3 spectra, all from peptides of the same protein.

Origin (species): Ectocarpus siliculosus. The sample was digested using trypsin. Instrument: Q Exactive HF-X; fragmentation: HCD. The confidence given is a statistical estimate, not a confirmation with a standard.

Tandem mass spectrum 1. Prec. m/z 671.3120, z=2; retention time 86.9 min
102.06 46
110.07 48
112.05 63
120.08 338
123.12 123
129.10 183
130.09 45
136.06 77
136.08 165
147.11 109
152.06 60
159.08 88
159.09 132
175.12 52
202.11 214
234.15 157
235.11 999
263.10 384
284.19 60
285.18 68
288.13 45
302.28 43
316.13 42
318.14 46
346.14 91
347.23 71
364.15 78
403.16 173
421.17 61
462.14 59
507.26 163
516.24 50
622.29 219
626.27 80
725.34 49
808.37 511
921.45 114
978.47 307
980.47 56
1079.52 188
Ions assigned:
- 147.11: y1
- 234.15: y2
- 347.23: y3
- 507.26: y4
- 622.29: y5
- 808.37: y6
- 921.45: y7
- 978.47: y8
- 1079.52: y9
- 263.10: b2
- 364.15: b3
- 421.17: b4
- 129.10: y1-H2O
- 130.09: y1-NH3
- 346.14: b3-H2O
- 403.16: b4-H2O
- 516.24: b5-H2O
- 235.11: a2
- 159.08: internal TG
- 462.14: internal WDC(cam)
- 120.08: imm F
- 159.09: imm W
ID: DFTGLWDC(cam)LSK (0.99)

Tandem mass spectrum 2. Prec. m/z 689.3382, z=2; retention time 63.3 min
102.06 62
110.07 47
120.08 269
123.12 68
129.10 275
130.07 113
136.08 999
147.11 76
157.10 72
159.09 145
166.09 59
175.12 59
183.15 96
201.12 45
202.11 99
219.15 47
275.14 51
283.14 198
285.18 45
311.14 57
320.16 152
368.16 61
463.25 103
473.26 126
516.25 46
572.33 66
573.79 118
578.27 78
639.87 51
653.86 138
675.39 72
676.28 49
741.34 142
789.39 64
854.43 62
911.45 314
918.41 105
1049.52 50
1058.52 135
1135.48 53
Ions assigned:
- 147.11: y1
- 463.25: y5
- 578.27: y6
- 741.34: y7
- 854.43: y8
- 911.45: y9
- 1058.52: y10
- 157.10: b2
- 320.16: b3
- 201.12: y2-NH3
- 129.10: a2
- 283.14: internal YF-CO
- 311.14: internal YF
- 368.16: internal YFG
- 120.08: imm F
- 136.08: imm Y
ID: GVYFGLYDTGSAK (0.99)

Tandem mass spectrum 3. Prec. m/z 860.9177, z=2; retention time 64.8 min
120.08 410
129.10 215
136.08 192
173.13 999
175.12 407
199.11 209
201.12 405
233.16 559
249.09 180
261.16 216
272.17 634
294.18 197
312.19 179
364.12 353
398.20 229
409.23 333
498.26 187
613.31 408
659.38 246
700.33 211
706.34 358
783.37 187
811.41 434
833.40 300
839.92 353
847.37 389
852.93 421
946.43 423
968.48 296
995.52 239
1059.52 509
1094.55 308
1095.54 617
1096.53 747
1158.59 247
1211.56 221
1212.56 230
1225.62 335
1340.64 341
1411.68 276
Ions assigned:
- 294.18: y2
- 700.33: y5
- 847.37: y6
- 946.43: y7
- 1059.52: y8
- 1158.59: y9
- 201.12: b2
- 129.10: y1-H2O
- 783.37: y6-CH4SO
- 995.52: y8-CH4SO
- 398.20: b5-H2O
- 173.13: a2
- 120.08: imm F
- 136.08: imm Y
ID: TVGSAM(ox)VLVM(ox)YDQFK (0.99)

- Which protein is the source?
  ADP/ATP translocase (Esi_0211_0009, D7FR66).

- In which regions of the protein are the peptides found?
  DFTGLWDCLSK (153-163), GVYFGLYDTGSAK (190-202), TVGSAMVLVMYDQFK (285-299).

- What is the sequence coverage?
  Covered: 39 of 305 residues = 13%.